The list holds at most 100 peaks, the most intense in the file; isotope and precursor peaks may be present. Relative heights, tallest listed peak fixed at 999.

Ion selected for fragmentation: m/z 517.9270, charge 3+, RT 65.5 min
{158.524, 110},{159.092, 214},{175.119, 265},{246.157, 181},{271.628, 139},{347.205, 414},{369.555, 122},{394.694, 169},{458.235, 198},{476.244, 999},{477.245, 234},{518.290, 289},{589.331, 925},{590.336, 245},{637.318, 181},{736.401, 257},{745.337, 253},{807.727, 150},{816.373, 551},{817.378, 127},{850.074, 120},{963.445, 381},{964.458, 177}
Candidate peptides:
* TGDKVEDAFLETAR, confident
Formula: C66H106N18O25
Cleavages seen: 7 of 13
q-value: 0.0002
Taxon: Ramazzottius varieornatus
Measured neutral mass: 1550.759 Da
Order not shown by the fragments: T1-D7
Fragment matches: 175.119 (y1), 246.157 (y2), 347.205 (y3), 458.235 (y4-H2O), 476.244 (y4), 477.245 (y4 isotope), 589.331 (y5), 590.336 (y5 isotope), 736.401 (y6), 745.337 (b7), 816.373 (b8), 817.378 (b8 isotope), 963.445 (b9)

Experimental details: The study's record names Ramazzottius varieornatus and Hypsibius exemplaris. Sample conditions: material: storage cells; treatment: starved 48 h. The protein sample was treated with trypsin for digestion. Run on Orbitrap Exploris 480, fragmented with HCD.